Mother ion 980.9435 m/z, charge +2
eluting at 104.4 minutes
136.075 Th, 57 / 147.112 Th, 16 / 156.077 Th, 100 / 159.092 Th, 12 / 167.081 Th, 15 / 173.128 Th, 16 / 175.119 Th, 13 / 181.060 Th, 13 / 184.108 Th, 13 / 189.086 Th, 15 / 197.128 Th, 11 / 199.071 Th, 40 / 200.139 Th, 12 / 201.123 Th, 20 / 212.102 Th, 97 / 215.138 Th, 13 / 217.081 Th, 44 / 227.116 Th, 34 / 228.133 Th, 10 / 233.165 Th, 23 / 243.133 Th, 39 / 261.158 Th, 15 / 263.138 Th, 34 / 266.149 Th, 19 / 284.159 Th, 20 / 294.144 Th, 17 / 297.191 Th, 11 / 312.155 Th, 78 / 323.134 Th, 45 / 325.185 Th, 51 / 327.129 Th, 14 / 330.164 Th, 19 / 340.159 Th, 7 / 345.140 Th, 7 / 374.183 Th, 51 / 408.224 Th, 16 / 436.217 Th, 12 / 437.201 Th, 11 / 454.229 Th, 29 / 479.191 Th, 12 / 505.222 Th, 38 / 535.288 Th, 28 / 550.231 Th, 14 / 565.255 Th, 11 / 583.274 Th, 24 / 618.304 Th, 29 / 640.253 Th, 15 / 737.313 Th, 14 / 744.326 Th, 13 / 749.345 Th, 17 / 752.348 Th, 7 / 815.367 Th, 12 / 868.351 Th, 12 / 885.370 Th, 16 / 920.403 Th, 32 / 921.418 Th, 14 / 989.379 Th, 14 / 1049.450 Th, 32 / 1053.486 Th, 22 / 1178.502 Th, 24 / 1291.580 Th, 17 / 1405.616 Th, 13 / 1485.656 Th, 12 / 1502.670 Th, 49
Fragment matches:
156.077,y1 +H
227.116,y2 +A
374.183,y3 +F
505.222,y4 +M
618.304,y5 +L
749.345,y6 +M
920.403,y8 +GN
1049.450,y9 +E
1178.502,y10 +E
1291.580,y11 +L
1405.616,y12 +N
1502.670,y13 +P
217.081,b2 +ES
330.164,b3 +I
1485.656,y13-17
199.071,b2-18
312.155,b3-18
189.086,a2
173.128,int SI-28
184.108,int PN-28
200.139,int NL-28
201.123,int SI
212.102,int PN
215.138,int IE-28
228.133,int NL
243.133,int IE
325.185,int PNL
454.229,int IEPN
583.274,int PNLEE
Putative peptide: ESIEPNLEEGNMLMFAH
Confidence: 0.99
Not ruled out: none
PTMs: none
Intensity explained: 62%
Bond coverage: 14 of 16
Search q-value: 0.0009
Observed mass: 1959.872 Da
Peptide ends: one end was not made by the enzyme

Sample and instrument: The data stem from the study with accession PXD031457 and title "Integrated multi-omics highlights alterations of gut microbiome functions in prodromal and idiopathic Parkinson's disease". The sample: organism: human gut metagenome; material: feces. Proteolysis was carried out with trypsin. Mass spectrometer used: Q Exactive HF.